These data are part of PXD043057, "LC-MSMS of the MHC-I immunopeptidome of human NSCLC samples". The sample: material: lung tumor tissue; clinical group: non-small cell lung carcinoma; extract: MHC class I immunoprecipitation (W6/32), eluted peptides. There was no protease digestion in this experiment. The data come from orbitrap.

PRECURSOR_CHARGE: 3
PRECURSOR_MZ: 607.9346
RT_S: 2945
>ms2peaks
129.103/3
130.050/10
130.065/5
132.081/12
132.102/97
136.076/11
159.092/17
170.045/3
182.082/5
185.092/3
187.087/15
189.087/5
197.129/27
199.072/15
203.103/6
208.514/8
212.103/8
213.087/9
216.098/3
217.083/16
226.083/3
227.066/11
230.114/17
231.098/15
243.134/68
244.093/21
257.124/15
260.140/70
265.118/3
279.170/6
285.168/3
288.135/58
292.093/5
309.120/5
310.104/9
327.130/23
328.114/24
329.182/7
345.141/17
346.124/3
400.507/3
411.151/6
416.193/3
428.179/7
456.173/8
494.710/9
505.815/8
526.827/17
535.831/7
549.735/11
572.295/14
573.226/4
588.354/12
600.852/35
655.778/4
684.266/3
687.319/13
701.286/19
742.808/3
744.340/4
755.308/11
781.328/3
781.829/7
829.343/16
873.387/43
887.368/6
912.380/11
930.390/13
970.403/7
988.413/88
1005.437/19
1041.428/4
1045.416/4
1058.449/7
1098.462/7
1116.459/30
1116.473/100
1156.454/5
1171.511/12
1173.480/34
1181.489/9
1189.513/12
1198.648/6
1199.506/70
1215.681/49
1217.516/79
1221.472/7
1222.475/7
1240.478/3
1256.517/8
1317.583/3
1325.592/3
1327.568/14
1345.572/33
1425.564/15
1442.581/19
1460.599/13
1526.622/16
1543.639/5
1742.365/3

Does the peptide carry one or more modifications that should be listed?
No, nothing to report.

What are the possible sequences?
1. TWQRDGEDQTQDTEL - 0.99

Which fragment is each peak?
132.102: y1, 159.092: imm(W), 189.087: int DT-28, 199.072: int DT-18, 203.103: int TE-28, 212.103: int QT-18, 213.087: int TE-18, 216.098: int DQ-28, 217.083: int DT, 230.114: int QT, 231.098: int TE, 243.134: y2-18, 244.093: int DQ, 260.140: a2, 285.168: int QR, 288.135: b2, 327.130: int DQT-18, 328.114: int DTE-18, 345.141: int DQT, 346.124: int DTE, 416.193: b3, 494.710: b8^2+, 549.735: b9-18^2+, 572.295: b4, 687.319: b5, 744.340: b6, 781.328: b13^2+, 873.387: b7, 970.403: b8-18, 988.413: b8, 1098.462: b9-18, 1116.473: b9, 1199.506: b10-18, 1217.516: b10, 1317.583: a11, 1327.568: b11-18, 1345.572: b11, 1442.581: b12-18, 1460.599: b12, 1543.639: b13-18

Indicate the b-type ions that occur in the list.
b2, b3, b4, b5, b6, b7, b8, b9, b10, b11, b12 and b13.

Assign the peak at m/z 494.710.
At m/z 494.710: b8^2+, corresponding to the first 8 residues (TWQRDGED), charge 2+.

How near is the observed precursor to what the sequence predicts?
The calculated m/z equals 607.9344; accordingly, the error equals +0.4 ppm.

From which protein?
HLA class I histocompatibility antigen, A alpha chain (HLA-A, P04439), residues 240 to 254; number of other genes with the same peptide: 3.